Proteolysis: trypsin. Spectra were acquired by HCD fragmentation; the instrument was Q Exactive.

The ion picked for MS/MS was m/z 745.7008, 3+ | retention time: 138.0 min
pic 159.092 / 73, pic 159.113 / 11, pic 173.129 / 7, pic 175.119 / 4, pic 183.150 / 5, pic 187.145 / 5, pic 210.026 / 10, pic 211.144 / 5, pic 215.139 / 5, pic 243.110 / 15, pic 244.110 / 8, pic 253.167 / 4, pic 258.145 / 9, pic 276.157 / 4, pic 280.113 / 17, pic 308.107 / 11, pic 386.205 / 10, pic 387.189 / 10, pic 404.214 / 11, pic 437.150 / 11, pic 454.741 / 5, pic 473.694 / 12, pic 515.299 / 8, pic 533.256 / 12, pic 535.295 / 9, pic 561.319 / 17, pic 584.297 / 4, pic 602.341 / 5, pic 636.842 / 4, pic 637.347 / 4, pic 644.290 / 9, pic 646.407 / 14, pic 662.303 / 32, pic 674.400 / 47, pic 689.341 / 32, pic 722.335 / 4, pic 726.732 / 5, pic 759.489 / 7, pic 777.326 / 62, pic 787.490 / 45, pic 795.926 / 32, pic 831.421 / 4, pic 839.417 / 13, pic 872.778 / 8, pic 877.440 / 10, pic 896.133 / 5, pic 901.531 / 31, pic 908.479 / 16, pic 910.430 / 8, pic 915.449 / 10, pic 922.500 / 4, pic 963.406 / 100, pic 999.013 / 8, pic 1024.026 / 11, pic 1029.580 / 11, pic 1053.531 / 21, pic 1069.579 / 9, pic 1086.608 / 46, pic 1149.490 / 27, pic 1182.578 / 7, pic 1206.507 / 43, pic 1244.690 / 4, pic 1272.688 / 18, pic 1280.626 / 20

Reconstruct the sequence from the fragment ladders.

With m/z 745.7008 and charge 3+, the precursor has a neutral mass of 2234.081 Da.

Reading from the C-terminal end, the y series starts at water plus a proton (19.018):
y2 276.157: +257.139 = a mass that would fit E + K, or R + T
y3 404.214: +128.057 = Q
y4 533.256: +129.042 = E
y5 662.303: +129.047 = E
y6 777.326: +115.023 = D
y7 963.406: +186.080 = W
y8 1149.490: +186.084 = W
y9 1206.507: +57.017 = G
Spacing between the final y ion and MH+: 1028.58 = a stretch of undetermined residues

b ladder, starting at 1.007 for a proton, read from the N-terminus:
b? 561.319: +560.312 = a stretch of undetermined residues
b? 674.400: +113.081 = L/I
b? 787.490: +113.090 = L/I
b? 901.531: +114.041 = N
b? 1029.580: +128.049 = Q
b? 1086.608: +57.028 = G
b? 1272.688: +186.080 = W

That gives (560.312 Da)LLNQGWWDEEQ(257.139 Da); these steps do not settle the rest. Leu and Ile weigh the same, so both are written L.

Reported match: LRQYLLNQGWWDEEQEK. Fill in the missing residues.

Gap 560.312 -> LRQY (560.307)
Gap 257.139 -> EK (257.138)
The peptide's calculated mass is 2234.076 Da.

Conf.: 99%
Annotation: 159.092 -> immonium W, 243.110 -> int. NQ, 244.110 -> int. GW, 253.167 -> b2-NH3, 258.145 -> y2-H2O, 276.157 -> y2, 386.205 -> y3-H2O, 387.189 -> y3-NH3, 404.214 -> y3, 473.694 -> y7-NH3++, 515.299 -> b8++, 533.256 -> y4, 535.295 -> b9-NH3++, 561.319 -> b4, 636.842 -> b10++, 637.347 -> b10++ isotope, 644.290 -> y5-H2O, 646.407 -> a5, 662.303 -> y5, 674.400 -> b5, 759.489 -> a6, 777.326 -> y6, 787.490 -> b6, 901.531 -> b7, 910.430 -> y14-H2O++, 963.406 -> y7, 1029.580 -> b8, 1069.579 -> b9-NH3, 1086.608 -> b9, 1149.490 -> y8, 1206.507 -> y9, 1244.690 -> a10, 1272.688 -> b10